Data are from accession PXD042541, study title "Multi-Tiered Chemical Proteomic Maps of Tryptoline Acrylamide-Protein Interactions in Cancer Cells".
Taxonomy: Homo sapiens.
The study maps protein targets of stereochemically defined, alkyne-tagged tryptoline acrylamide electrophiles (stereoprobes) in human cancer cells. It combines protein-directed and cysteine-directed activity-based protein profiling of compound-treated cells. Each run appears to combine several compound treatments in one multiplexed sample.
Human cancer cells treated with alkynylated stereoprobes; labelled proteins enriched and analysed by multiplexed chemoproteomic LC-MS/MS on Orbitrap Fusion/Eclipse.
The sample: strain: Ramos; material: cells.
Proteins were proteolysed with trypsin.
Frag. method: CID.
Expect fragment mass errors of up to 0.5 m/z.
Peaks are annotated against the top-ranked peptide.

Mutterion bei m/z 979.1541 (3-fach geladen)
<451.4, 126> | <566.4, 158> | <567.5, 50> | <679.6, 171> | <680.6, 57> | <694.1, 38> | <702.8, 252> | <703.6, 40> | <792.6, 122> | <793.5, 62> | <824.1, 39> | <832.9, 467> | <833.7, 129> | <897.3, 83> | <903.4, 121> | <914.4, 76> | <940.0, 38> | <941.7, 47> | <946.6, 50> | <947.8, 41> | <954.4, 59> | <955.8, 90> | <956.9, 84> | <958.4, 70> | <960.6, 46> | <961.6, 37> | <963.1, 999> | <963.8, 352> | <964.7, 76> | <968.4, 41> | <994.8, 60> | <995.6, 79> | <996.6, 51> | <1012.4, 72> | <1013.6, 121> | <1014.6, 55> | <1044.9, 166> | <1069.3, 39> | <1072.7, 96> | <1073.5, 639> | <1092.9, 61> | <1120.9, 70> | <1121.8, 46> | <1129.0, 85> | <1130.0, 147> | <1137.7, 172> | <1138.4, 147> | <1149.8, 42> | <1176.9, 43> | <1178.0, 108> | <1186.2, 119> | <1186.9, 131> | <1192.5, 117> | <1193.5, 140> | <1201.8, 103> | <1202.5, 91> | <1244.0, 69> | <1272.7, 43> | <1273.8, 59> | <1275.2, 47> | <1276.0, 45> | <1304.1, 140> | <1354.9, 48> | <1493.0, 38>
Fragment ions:
451.4,y1
566.4,y2
567.5,y2 M+1
679.6,y3
680.6,y3 M+1
702.8,y9 2+
792.6,y4
793.5,y4 M+1
832.9,y11 2+
955.8,y5
1012.4,b9
1072.7,b18 2+ or y15 2+
1129.0,b19 2+
1272.7,b11
Leading candidate: NDTGFQEGYPYPYPHTLYLLDK(tmtpro) (90%)
PTMs: a TMTpro tag on K22; Formula: C132[13C]7H196N28[15N]2O40; Precursor error: +0.1 ppm; Explained intensity: 25%; Cleavages seen: 8 of 21; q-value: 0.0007; From protein: Large ribosomal subunit protein mL37 (MRPL37, Q9BZE1); Location: 275-296; Protein's organism: Homo sapiens; Observed mass: 2934.440 Da; Residues the ladder does not order: N1-Y9, P10-Y11, P12-Y13, P14-L17